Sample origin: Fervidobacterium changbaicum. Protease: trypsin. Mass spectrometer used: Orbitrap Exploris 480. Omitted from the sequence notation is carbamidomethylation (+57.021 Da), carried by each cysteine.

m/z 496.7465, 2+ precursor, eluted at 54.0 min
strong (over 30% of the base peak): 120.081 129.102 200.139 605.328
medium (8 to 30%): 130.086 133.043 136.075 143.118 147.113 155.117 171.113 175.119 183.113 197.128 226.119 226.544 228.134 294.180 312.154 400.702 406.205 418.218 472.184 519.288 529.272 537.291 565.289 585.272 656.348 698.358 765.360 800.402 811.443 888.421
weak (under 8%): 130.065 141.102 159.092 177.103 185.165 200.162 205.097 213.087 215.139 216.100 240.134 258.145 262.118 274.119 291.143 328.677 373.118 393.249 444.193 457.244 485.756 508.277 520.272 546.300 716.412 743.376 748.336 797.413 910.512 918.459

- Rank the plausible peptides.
  NLCPDVFK 99%

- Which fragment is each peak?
  120.081 -> immonium F, 129.102 -> y1-H2O, 130.086 -> y1-NH3, 133.043 -> immonium C(cam), 147.113 -> y1, 200.139 -> a2, 228.134 -> b2, 294.180 -> y2, 312.154 -> int. PDV, 373.118 -> int. CPD, 393.249 -> y3, 472.184 -> int. CPDV, 508.277 -> y4, 605.328 -> y5, 748.336 -> y6-NH3, 765.360 -> y6

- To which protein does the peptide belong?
  Ferredoxin (CBS1_07995, A0ABX5QT23), residues 18 to 25.